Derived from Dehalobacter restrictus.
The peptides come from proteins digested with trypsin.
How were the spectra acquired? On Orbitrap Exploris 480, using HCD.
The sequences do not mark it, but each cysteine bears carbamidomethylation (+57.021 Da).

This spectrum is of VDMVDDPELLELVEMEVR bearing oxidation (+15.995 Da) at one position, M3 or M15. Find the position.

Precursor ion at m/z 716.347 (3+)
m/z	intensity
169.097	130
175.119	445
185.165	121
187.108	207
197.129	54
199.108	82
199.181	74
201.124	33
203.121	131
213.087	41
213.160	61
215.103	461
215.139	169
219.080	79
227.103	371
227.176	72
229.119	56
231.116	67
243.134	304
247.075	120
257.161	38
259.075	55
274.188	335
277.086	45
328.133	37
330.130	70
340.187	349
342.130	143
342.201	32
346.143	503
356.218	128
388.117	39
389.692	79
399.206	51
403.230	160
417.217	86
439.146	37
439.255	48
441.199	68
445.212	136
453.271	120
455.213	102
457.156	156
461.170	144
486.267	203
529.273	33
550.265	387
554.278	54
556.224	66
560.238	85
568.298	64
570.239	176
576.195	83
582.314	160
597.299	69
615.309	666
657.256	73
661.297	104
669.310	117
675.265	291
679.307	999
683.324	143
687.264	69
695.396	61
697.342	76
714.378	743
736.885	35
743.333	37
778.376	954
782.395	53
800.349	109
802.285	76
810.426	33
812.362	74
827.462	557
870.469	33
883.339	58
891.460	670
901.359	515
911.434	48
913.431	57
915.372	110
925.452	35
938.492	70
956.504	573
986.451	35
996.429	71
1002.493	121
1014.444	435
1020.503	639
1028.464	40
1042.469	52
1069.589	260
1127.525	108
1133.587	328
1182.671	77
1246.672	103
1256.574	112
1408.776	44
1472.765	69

Site = M15; peptide = VDMVDDPELLELVEM(+15.99)EVR. M15 accounts for y5 at 679.307, y6 at 778.376 and y7 at 891.460, which M3 cannot do.

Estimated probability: 0.99
Ions assigned:
175.119	y1
185.165	int(LV-CO)
187.108	a2
199.108	int(PE-CO)
199.181	int(LL-CO)
201.124	int(VE-CO)
203.121	int(MV-CO)
213.087	int(DP)
213.160	int(LV)
215.103	b2
215.139	int(EL-CO)
219.080	int(DM-CO)
227.103	int(PE)
227.176	int(LL)
229.119	int(VE)
231.116	int(MV)
243.134	int(EL)
247.075	int(DM)
257.161	y2-NH3
259.075	int(EM(+15.99)-H2O)
274.188	y2
277.086	int(EM(+15.99))
328.133	b3-H2O
330.130	int(VDD)
340.187	int(PEL)
342.130	int(DPE)
342.201	int(ELV)
346.143	b3
356.218	int(ELL)
389.692	y6²⁺
403.230	y3
417.217	a4
445.212	b4
453.271	int(PELL)
455.213	int(DPEL)
457.156	int(DDPE)
461.170	int(DMVD)
486.267	y4-CH4SO
550.265	y4
560.238	b5
582.314	int(PELLE)
615.309	y5-CH4SO
657.256	b6-H2O
661.297	y5-H2O
675.265	b6
679.307	y5
683.324	y17³⁺
695.396	int(PELLEL)
714.378	y6-CH4SO
736.885	y12²⁺
778.376	y6
827.462	y7-CH4SO
891.460	y7
901.359	b8
956.504	y8-CH4SO
986.451	a9
996.429	b9-H2O
1002.493	y8-H2O
1014.444	b9
1020.503	y8
1069.589	y9-CH4SO
1127.525	b10
1133.587	y9
1182.671	y10-CH4SO
1246.672	y10
1256.574	b11
1408.776	y12-CH4SO
1472.765	y12